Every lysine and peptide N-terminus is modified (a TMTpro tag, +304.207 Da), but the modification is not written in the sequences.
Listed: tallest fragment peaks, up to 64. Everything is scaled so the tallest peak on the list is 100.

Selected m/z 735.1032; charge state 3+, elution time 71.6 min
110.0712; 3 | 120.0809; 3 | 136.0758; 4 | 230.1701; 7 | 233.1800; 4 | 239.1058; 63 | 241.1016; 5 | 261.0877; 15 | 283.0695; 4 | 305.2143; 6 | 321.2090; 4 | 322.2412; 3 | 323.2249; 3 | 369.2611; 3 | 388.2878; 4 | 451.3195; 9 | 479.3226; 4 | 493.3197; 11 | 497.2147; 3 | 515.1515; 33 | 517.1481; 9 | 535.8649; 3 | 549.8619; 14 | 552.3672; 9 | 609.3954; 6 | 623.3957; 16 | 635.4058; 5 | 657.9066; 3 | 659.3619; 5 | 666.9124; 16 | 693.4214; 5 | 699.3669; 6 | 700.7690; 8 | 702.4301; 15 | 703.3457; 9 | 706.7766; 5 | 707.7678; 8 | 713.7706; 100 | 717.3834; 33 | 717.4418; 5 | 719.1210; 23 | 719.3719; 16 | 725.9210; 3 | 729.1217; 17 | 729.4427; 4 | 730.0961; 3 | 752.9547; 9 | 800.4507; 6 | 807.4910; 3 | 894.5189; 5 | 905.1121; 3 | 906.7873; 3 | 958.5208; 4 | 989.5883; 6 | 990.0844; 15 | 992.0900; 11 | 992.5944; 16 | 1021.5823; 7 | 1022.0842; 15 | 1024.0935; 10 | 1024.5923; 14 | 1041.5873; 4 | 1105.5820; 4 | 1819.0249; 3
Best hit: KTFLFSATM[Oxidation]TK 0.99
Modifications: oxidation on M9 | Calculated monoisotopic mass: 2202.2904 Da | Precursor mass error: -1.2 ppm | Protein match: Probable ATP-dependent RNA helicase DDX47 (DDX47, Q9H0S4) | Residues: 200-210 | Taxon: Homo sapiens | Measured neutral mass: 2202.288 Da | Residues the ladder does not order: T2-F3
Fragment ions: 120.08 [imm. F], 305.21 [tag ion], 369.26 [b1++], 451.32 [y1], 493.32 [b3++], 549.86 [b4++], 552.37 [y2], 623.40 [b5++], 635.41 [y3-CH4SO], 657.91 [b6-H2O++], 666.91 [b6++], 693.42 [b7-H2O++], 702.43 [b7++], 713.77 [precursor-CH4SO+++], 752.95 [b8++], 800.45 [y4], 807.49 [y5-CH4SO], 894.52 [y6-CH4SO], 958.52 [y6], 1041.59 [y7-CH4SO], 1105.58 [y7]

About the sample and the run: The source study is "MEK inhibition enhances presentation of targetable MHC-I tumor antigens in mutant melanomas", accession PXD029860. organism=Homo sapiens. MHC-I peptide immunoprecipitation from melanoma cell lines treated with MEK inhibitors (binimetinib or trametinib), multiplexed quantitative LC-MS/MS on Orbitrap Q Exactive HF-X or Orbitrap Exploris 480. Sample details: strain: IPC-298; material: melanoma cells. For digestion, trypsin was used. Instrument: Orbitrap Exploris 480, HCD.